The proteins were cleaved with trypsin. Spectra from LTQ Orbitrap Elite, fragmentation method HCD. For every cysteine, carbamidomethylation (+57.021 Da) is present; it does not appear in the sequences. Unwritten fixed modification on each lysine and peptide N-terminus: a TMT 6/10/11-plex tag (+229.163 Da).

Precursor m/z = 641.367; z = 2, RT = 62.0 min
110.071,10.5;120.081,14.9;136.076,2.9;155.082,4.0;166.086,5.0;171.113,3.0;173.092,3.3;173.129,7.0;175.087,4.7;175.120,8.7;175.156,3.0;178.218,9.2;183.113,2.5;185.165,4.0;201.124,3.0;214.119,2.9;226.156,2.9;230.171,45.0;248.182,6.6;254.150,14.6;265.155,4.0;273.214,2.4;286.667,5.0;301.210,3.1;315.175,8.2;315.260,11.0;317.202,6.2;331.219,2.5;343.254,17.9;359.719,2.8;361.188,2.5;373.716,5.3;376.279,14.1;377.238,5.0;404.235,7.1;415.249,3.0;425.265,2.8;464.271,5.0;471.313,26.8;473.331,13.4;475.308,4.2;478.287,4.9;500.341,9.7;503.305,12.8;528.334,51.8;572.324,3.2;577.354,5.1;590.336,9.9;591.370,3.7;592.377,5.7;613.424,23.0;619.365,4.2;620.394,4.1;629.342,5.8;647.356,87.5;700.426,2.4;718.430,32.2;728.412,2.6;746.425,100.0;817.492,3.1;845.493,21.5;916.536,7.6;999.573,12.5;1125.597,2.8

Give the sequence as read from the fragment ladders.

Precursor m/z 641.367 at 2+ works out to 1280.719 Da neutral mass.

Stepping through the b ions from the N-terminus, beginning from a proton (1.007):
b1 317.202: +316.195 = S with the terminal +229.16
b2 404.235: +87.033 = S
b3 503.305: +99.070 = V
b4 590.336: +87.031 = S
b5 647.356: +57.020 = G
b6 746.425: +99.069 = V
b7 845.493: +99.068 = V
b8 916.536: +71.043 = A
Spacing between the final b ion and MH+ minus water: 347.18 = a gap, not read here

Putting the steps together: SSVSGVVA[347.18]. This is not a full sequence.

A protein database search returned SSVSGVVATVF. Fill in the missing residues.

The gap of 347.18 is TVF, calculated 347.185.
Whole peptide: calculated 1280.718 Da, measured 1280.719.

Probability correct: 0.99
Identified fragments: imm F (120.081) | int. AT-H2O (155.082) | y1 (166.086) | int. VA (171.113) | int. AT (173.092) | int. TV-CO (173.129) | int. TV-H2O (183.113) | int. TV (201.124) | cleaved tag (230.171) | y2 (265.155) | b1 (317.202) | b2 (404.235) | a3 (475.308) | b3 (503.305) | b4-H2O (572.324) | b4 (590.336) | a5 (619.365) | b5-H2O (629.342) | b5 (647.356) | a6 (718.430) | b6-H2O (728.412) | b6 (746.425) | b7 (845.493) | b8 (916.536) | b9-H2O (999.573)